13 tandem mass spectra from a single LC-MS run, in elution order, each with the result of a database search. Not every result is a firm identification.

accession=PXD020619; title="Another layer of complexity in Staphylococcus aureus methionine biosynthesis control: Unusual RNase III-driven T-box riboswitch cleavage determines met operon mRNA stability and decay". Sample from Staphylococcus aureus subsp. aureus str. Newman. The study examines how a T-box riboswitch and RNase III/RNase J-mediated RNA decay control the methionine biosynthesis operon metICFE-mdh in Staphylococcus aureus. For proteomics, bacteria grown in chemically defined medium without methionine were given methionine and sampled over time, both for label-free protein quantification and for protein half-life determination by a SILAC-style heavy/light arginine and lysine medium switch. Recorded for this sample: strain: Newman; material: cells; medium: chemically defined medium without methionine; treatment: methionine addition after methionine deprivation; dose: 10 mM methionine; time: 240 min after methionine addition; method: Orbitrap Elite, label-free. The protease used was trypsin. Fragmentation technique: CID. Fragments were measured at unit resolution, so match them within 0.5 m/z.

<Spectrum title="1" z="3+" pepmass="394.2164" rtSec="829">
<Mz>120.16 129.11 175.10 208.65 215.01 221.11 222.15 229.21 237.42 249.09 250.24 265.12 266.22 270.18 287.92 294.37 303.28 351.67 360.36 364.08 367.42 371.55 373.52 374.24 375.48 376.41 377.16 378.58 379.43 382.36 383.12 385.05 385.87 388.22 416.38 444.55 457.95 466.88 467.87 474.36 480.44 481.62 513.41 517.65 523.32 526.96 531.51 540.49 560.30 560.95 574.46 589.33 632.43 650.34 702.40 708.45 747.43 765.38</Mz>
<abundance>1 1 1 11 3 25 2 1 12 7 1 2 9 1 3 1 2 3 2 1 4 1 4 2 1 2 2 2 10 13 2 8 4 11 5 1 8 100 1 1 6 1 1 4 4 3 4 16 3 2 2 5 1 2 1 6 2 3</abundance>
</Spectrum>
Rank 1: TFTK[+57.0215]DDIRK, probability 0.50; or TFTKD[+57.0215]DIRK, probability 0.20
Matched peaks (best match):
* 208.65 = y3++
* 221.11 = a2
* 249.09 = b2
* 266.22 = y4++
* 388.22 = precursor-H2O+++
* 457.95 = y7-H2O++
* 466.88 = y7++
* 540.49 = y8++
* 650.34 = b5
* 765.38 = b6

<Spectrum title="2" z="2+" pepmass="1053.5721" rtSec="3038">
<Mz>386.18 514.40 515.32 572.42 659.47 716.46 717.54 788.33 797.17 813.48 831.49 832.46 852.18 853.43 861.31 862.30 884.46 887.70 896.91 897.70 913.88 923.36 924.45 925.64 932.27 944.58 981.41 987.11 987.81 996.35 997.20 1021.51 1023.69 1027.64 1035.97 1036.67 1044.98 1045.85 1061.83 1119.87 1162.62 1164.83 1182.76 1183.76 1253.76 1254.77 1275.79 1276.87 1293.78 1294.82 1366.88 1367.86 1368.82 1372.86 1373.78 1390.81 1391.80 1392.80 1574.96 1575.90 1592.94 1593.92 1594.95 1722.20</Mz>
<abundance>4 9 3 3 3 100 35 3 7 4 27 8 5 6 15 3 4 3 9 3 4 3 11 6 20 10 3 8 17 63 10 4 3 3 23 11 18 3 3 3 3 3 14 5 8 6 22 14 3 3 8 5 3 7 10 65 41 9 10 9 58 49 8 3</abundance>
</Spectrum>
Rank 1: DKAAKPELAHTLN[+0.9840]GSGLAVGR, probability 0.99
Matched peaks:
* 386.18 = b4
* 514.40 = b5
* 572.42 = y6
* 659.47 = y7
* 716.46 = y8
* 717.54 = y8 M+1
* 797.17 = y16++
* 813.48 = y9-H2O
* 831.49 = y9
* 832.46 = y9 M+1
* 852.18 = y17-H2O++
* 853.43 = b8
* 861.31 = y17++
* 887.70 = y18-H2O++
* 896.91 = y18++
* 924.45 = b9
* 925.64 = b9 M+1
* 932.27 = y19++
* 944.58 = y10
* 987.11 = y20-H2O++
* 996.35 = y20++
* 1027.64 = y11-H2O
* 1044.98 = precursor-H2O++
* 1061.83 = b10
* 1162.62 = b11
* 1164.83 = y12-H2O
* 1182.76 = y12
* 1183.76 = y12 M+1
* 1253.76 = y13
* 1254.77 = y13 M+1
* 1275.79 = b12
* 1276.87 = b12 M+1
* 1366.88 = y14
* 1367.86 = y14 M+1
* 1372.86 = b13-H2O
* 1373.78 = b13-NH3
* 1390.81 = b13
* 1391.80 = b13 M+1
* 1574.96 = y16-H2O or b16-NH3
* 1592.94 = y16
* 1593.92 = y16 M+1

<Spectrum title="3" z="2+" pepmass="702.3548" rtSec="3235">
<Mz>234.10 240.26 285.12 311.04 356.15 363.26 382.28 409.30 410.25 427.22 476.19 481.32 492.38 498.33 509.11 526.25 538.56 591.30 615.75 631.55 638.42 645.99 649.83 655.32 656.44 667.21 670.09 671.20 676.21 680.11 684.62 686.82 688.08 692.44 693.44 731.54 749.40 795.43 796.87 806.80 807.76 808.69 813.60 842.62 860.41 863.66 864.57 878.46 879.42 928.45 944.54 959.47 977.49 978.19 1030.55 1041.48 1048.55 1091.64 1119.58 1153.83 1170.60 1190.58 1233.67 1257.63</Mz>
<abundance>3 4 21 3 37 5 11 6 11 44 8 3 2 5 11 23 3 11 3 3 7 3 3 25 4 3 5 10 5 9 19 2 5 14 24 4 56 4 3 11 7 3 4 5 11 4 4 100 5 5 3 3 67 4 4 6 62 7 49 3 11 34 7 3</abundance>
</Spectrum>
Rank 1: [+57.0215]-LNAAVEGTDLESK, probability 0.65
Matched peaks:
* 234.10 = y2
* 285.12 = b2
* 356.15 = b3
* 363.26 = y3
* 409.30 = b4-H2O
* 410.25 = b4-NH3
* 427.22 = b4
* 476.19 = y4
* 498.33 = a5
* 526.25 = b5
* 591.30 = y5
* 638.42 = b6-NH3
* 655.32 = b6
* 656.44 = b6 M+1
* 692.44 = y6
* 693.44 = precursor-H2O++
* 749.40 = y7
* 795.43 = b8-H2O
* 860.41 = y8-H2O
* 878.46 = y8
* 879.42 = y8 M+1
* 928.45 = b9
* 959.47 = y9-H2O
* 977.49 = y9
* 1030.55 = y10-H2O
* 1041.48 = b10
* 1048.55 = y10
* 1119.58 = y11
* 1170.60 = b11
* 1233.67 = y12
* 1257.63 = b12

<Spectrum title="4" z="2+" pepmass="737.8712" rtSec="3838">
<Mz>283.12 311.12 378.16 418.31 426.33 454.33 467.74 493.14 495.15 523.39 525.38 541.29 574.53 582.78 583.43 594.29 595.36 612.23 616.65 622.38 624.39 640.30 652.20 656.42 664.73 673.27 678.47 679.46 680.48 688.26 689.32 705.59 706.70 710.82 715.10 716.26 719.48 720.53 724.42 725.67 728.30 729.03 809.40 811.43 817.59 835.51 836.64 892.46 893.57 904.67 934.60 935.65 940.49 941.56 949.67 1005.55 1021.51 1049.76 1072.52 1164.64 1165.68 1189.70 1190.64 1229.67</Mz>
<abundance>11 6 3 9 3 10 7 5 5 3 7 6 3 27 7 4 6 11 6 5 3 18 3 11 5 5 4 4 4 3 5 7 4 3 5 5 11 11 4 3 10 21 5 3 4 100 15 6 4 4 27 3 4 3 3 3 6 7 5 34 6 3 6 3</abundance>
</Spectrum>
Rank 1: YFN[+0.9840]DVPNAVAHVK, probability 0.99
Matched peaks:
* 283.12 = a2
* 311.12 = b2
* 418.31 = y8++
* 426.33 = b3
* 454.33 = y4
* 525.38 = y10++
* 541.29 = b4
* 582.78 = y11++
* 612.23 = a5
* 622.38 = b5-H2O
* 624.39 = y6
* 640.30 = b5
* 656.42 = y12++
* 719.48 = b6-H2O
* 729.03 = precursor-H2O++
* 835.51 = y8
* 836.64 = y8 M+1
* 934.60 = y9
* 935.65 = y9 M+1
* 1021.51 = b9
* 1049.76 = y10
* 1164.64 = y11
* 1165.68 = y11 M+1
* 1229.67 = b11

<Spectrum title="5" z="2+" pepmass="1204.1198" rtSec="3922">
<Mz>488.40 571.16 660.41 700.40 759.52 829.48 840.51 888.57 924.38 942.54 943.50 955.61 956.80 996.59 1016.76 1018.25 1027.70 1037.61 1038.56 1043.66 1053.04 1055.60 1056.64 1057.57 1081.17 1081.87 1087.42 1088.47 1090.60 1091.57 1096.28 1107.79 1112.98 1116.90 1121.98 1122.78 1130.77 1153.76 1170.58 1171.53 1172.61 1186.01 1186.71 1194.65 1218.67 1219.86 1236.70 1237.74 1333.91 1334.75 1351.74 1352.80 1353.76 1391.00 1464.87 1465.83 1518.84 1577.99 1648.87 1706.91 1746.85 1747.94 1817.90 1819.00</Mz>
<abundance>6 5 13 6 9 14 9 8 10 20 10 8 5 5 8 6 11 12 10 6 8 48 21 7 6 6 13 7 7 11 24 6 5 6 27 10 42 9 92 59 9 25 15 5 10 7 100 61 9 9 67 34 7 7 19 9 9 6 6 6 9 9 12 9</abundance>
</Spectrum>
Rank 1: SKHFAEELLN[+0.9840]GYKEVATNAGVK selected as M+1, probability 0.90
Matched peaks:
* 488.40 = y5
* 660.41 = y7
* 700.40 = b6
* 759.52 = y8
* 829.48 = b7
* 888.57 = y9
* 924.38 = b8-H2O
* 942.54 = b8
* 943.50 = b8 M+1
* 1016.76 = y10
* 1027.70 = y19++ or a9
* 1037.61 = b9-H2O
* 1055.60 = b9
* 1056.64 = b9 M+1
* 1081.17 = b20++
* 1096.28 = y20++
* 1130.77 = b21++
* 1170.58 = b10
* 1171.53 = b10 M+1
* 1194.65 = precursor-H2O++
* 1218.67 = y12-H2O
* 1219.86 = y12-H2O M+1
* 1236.70 = y12
* 1237.74 = y12 M+1
* 1334.75 = y13-NH3
* 1351.74 = y13
* 1352.80 = y13 M+1
* 1464.87 = y14
* 1465.83 = y14 M+1
* 1518.84 = b13
* 1577.99 = y15
* 1706.91 = y16
* 1746.85 = b15
* 1747.94 = b15 M+1
* 1817.90 = b16

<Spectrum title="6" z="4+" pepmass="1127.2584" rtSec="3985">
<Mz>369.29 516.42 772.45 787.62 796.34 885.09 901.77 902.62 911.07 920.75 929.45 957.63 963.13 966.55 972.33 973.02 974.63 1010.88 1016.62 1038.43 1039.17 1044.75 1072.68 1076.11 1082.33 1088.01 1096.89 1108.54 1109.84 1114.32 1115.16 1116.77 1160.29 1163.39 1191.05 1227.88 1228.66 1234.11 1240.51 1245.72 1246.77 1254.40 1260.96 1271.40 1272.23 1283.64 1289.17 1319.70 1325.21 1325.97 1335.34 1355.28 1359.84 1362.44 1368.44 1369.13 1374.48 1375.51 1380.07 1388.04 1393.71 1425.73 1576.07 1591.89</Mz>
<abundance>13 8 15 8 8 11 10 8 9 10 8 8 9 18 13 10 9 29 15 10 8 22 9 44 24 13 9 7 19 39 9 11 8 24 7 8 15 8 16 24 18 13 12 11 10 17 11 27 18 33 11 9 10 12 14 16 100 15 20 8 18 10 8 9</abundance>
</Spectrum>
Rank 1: QSIDTNSHQDHTEDVEKDQSELEHQDTIENTEQQFPPR selected as M+1, probability 0.85
Matched peaks:
* 369.29 = y3
* 516.42 = y4
* 772.45 = y6
* 1108.54 = b10-H2O
* 1116.77 = y9
* 1245.72 = y10
* 1246.77 = y10 M+1
* 1271.40 = y21++
* 1325.97 = y22-H2O++
* 1335.34 = y22++

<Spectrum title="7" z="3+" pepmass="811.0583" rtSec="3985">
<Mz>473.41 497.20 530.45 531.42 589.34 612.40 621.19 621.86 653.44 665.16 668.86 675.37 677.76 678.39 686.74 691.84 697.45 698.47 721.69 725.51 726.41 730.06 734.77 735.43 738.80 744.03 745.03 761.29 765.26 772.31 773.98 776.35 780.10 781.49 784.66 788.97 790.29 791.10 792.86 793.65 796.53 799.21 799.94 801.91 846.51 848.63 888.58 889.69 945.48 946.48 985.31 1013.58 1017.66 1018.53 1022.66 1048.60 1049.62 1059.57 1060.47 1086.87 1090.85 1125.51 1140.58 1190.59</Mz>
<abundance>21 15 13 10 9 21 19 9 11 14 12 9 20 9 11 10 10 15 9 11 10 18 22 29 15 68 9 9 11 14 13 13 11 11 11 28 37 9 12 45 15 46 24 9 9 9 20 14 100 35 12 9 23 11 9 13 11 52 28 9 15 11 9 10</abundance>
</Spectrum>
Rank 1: SMGATHIISGGQTMNPSTED[+57.0215]IVK, probability 0.25; or SMGATHIISGGQTMNPSTE[+57.0215]DIVK, probability 0.10; or SMGATHIISGGQTMNPSTEDIVK[+57.0215], probability 0.05
Matched peaks (best match):
* 698.47 = b7
* 738.80 = y13++ or y21+++
* 744.03 = b15++
* 761.29 = y6
* 848.63 = y7
* 945.48 = y8
* 946.48 = y8 M+1
* 1059.57 = y9
* 1060.47 = y9 M+1
* 1140.58 = b12
* 1190.59 = y10

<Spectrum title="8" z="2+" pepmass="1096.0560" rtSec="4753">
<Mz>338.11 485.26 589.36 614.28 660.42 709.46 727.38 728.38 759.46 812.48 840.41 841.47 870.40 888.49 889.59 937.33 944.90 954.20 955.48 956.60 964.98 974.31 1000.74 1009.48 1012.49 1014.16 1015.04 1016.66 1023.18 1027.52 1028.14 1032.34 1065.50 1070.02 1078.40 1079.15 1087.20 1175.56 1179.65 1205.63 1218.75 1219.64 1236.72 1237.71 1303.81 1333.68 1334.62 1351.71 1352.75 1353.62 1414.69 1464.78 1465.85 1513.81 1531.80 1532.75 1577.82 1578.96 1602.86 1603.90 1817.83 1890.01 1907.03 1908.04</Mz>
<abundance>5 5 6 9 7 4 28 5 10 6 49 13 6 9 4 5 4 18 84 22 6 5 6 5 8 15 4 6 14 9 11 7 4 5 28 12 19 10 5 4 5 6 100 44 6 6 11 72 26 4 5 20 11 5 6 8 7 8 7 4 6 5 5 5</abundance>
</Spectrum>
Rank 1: HFAEELLN[+0.9840]GYKEVATNAGVK, probability 0.99
Matched peaks:
* 338.11 = b3-H2O
* 485.26 = b4
* 589.36 = y6
* 614.28 = b5
* 660.42 = y7
* 709.46 = b6-H2O
* 727.38 = b6
* 728.38 = b6 M+1
* 759.46 = y8
* 812.48 = a7
* 840.41 = b7
* 841.47 = b7 M+1
* 870.40 = y9-H2O
* 888.49 = y9
* 889.59 = y9 M+1
* 937.33 = b8-H2O
* 954.20 = y18++
* 955.48 = b8
* 956.60 = b8 M+1
* 1012.49 = b9
* 1014.16 = b19-H2O++
* 1016.66 = y10
* 1023.18 = b19++
* 1027.52 = y19++
* 1087.20 = precursor-H2O++
* 1175.56 = b10
* 1179.65 = y11
* 1218.75 = y12-H2O
* 1219.64 = y12-NH3
* 1236.72 = y12
* 1237.71 = y12 M+1
* 1303.81 = b11
* 1333.68 = y13-H2O
* 1334.62 = y13-NH3
* 1351.71 = y13
* 1352.75 = y13 M+1
* 1414.69 = b12-H2O
* 1464.78 = y14
* 1465.85 = y14 M+1
* 1513.81 = b13-H2O
* 1531.80 = b13
* 1577.82 = y15
* 1578.96 = y15 M+1
* 1602.86 = b14
* 1603.90 = b14 M+1
* 1817.83 = b16
* 1890.01 = y18-NH3
* 1907.03 = y18
* 1908.04 = y18 M+1

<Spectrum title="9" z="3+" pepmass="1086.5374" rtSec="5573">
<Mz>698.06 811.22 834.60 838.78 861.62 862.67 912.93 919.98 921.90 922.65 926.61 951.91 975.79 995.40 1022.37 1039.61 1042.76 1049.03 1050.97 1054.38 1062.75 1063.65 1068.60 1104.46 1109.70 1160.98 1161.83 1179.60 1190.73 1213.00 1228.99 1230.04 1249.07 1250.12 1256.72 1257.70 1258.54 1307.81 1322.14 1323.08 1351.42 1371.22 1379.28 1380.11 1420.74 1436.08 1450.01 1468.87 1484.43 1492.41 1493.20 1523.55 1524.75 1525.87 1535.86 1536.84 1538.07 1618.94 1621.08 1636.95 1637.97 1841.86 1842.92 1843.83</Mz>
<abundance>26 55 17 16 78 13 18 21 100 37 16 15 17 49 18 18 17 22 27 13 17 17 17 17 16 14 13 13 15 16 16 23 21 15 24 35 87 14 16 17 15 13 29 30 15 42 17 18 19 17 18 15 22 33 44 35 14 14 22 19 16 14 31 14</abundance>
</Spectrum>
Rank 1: IC[+57.0215]LLNEGHIEQIDTPEGFKNNPQSEFVK selected as M+1, probability 0.98
Matched peaks:
* 698.06 = y12++
* 811.22 = y14++
* 834.60 = y7
* 861.62 = y15++
* 912.93 = b24+++
* 975.79 = y17++
* 995.40 = y26+++
* 1039.61 = y18++
* 1062.75 = y9
* 1104.46 = y19++
* 1160.98 = y20++
* 1179.60 = b10
* 1190.73 = y10
* 1257.70 = y22++
* 1307.81 = b11
* 1379.28 = y24++
* 1420.74 = b12
* 1436.08 = y25++
* 1492.41 = y26++
* 1535.86 = b13
* 1536.84 = b13 M+1
* 1618.94 = b14-H2O
* 1621.08 = y14
* 1636.95 = b14
* 1637.97 = b14 M+1

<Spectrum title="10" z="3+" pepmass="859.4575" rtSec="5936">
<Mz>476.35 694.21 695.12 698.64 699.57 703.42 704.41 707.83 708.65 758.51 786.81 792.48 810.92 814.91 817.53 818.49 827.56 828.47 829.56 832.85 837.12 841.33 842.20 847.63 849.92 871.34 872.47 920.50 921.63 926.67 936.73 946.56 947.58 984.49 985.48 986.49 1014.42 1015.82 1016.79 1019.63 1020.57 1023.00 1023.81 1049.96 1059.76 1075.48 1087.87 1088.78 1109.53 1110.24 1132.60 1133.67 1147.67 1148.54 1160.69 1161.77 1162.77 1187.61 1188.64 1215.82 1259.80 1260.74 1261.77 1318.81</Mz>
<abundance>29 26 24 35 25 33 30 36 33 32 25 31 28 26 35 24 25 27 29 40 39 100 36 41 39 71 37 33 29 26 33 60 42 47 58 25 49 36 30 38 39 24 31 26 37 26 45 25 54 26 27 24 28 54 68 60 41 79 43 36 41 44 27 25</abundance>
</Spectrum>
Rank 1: ATDIEKTDEAIKVTLENGAVLESK selected as M+2, probability 0.90
Matched peaks:
* 476.35 = y4
* 703.42 = y7
* 707.83 = b13++
* 758.51 = b14++
* 786.81 = y15++
* 814.91 = b15++
* 817.53 = y8
* 818.49 = y8 M+1
* 936.73 = b17++
* 946.56 = y9
* 947.58 = y9 M+1
* 985.48 = b9-H2O
* 1023.00 = y19++
* 1049.96 = b20++
* 1059.76 = y10
* 1087.87 = y20++
* 1160.69 = y11
* 1161.77 = y11 M+1
* 1187.61 = b11
* 1188.64 = b11 M+1
* 1259.80 = y12

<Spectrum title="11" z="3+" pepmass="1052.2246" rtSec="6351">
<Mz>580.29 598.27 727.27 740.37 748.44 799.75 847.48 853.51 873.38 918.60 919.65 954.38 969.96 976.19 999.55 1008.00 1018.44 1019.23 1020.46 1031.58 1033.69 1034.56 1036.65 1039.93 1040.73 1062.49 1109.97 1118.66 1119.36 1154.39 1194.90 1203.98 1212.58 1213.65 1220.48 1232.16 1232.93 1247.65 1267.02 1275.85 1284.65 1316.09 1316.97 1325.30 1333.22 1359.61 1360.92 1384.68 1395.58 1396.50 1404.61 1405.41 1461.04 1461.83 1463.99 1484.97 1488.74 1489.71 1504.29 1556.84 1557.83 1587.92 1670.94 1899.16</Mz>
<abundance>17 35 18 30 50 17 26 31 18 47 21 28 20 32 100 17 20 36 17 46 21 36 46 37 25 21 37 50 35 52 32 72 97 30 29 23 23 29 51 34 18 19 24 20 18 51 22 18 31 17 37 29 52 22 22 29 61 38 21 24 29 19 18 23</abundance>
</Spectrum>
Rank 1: EVSASIENNRFPLVLGGDHSIAVGSVSAISK selected as M+1, probability 0.45; or EVSASIENN[+0.9840]RFPLVLGGDHSIAVGSVSAISK, probability 0.25; or EVSASIEN[+0.9840]NRFPLVLGGDHSIAVGSVSAISK, probability 0.25
Matched peaks (best match):
* 748.44 = y8
* 799.75 = y17++
* 847.48 = y9
* 918.60 = y10
* 919.65 = y10 M+1
* 954.38 = y20++
* 976.19 = y29+++
* 1031.58 = y11
* 1062.49 = b20++
* 1118.66 = y12
* 1154.39 = b22++
* 1203.98 = b23++
* 1232.16 = b24++
* 1247.65 = b11
* 1275.85 = b25++
* 1284.65 = y25++
* 1325.30 = b26++
* 1384.68 = y27++
* 1404.61 = b28++
* 1461.04 = b29++
* 1484.97 = y16
* 1556.84 = b14
* 1557.83 = b14 M+1
* 1899.16 = b18

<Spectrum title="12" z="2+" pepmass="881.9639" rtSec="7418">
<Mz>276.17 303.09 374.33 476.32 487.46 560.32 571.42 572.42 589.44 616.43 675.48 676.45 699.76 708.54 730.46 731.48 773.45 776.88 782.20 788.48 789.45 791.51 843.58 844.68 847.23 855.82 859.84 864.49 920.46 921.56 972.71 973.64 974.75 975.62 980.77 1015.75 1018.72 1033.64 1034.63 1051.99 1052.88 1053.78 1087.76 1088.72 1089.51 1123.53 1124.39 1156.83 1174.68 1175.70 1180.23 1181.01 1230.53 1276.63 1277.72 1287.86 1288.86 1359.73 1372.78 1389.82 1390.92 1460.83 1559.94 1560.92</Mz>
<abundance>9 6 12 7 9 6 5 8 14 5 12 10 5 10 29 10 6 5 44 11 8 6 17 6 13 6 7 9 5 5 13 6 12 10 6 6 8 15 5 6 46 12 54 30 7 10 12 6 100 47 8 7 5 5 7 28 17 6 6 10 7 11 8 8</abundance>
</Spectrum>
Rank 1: unassigned

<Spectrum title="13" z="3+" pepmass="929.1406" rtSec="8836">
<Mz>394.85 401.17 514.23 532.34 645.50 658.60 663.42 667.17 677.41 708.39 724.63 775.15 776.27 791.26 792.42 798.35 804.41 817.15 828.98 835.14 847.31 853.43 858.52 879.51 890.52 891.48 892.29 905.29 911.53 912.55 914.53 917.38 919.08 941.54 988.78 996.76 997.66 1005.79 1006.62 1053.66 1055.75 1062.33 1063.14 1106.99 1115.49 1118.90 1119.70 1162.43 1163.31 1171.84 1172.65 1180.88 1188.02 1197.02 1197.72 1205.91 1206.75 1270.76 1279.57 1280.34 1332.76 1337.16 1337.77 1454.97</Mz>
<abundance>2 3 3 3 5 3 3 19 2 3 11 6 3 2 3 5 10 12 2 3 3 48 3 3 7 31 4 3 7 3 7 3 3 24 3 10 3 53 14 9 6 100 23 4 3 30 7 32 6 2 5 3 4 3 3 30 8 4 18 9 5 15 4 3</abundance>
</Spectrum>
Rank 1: IDFSSILETFK[+57.0215]DSLSQEQEVTRR, probability 0.65; or IDFSSILETFKD[+57.0215]SLSQEQEVTRR, probability 0.10
Matched peaks (best match):
* 394.85 = y6++
* 663.42 = b6
* 667.17 = y11++
* 724.63 = y12++
* 804.41 = y20+++
* 817.15 = y13++
* 853.43 = y21+++
* 890.52 = y14++
* 891.48 = y22+++
* 917.38 = y7
* 996.76 = y16-H2O++
* 1005.79 = y16++
* 1062.33 = y17++
* 1118.90 = y18++ or b19-H2O++
* 1162.43 = y19++
* 1205.91 = y20++
* 1279.57 = y21++
* 1332.76 = y11